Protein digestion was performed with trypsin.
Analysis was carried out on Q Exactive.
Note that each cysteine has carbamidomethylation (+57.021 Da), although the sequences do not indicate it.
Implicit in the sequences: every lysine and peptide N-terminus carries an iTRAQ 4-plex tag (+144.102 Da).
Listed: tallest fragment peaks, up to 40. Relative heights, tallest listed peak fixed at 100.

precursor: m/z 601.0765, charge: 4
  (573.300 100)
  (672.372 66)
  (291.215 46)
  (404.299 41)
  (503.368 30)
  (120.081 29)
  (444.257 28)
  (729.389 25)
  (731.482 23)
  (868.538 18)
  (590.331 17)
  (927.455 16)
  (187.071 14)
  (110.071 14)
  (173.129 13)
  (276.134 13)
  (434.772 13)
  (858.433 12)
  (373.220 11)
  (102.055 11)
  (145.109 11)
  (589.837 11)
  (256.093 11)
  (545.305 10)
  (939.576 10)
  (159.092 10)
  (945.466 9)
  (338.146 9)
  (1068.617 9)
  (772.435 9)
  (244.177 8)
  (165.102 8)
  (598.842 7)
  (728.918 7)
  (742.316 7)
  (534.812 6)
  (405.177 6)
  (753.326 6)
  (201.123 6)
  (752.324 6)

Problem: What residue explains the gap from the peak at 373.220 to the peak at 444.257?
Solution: Measured gap 71.037 versus residue mass 71.037: a match to alanine (A).

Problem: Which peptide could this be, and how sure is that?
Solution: VEAEVGESLFQEAHEVVLK
Confidence: firm
Other contenders: none close

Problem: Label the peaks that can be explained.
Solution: 102.055: E immonium, 110.071: H immonium, 120.081: F immonium, 145.109: tag ion, 173.129: int(SL-CO), 187.071: int(GE), 201.123: int(SL), 244.177: b1, 276.134: int(FQ), 291.215: y1, 338.146: int(EAH), 373.220: b2, 404.299: y2, 405.177: int(FQE), 434.772: y6++, 444.257: b3, 503.368: y3, 534.812: y8++, 545.305: a4, 573.300: b4, 589.837: y9-H2O++, 590.331: y9-NH3++, 598.842: y9++, 672.372: b5, 728.918: y11++, 729.389: b6, 731.482: y5, 772.435: y12++, 858.433: b7, 868.538: y6, 927.455: b8-H2O, 939.576: y7, 945.466: b8, 1068.617: y8

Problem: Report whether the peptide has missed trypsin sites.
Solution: Count: 0.

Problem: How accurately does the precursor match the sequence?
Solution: That is an error of -0.5 ppm, since the calculated m/z is 601.0768.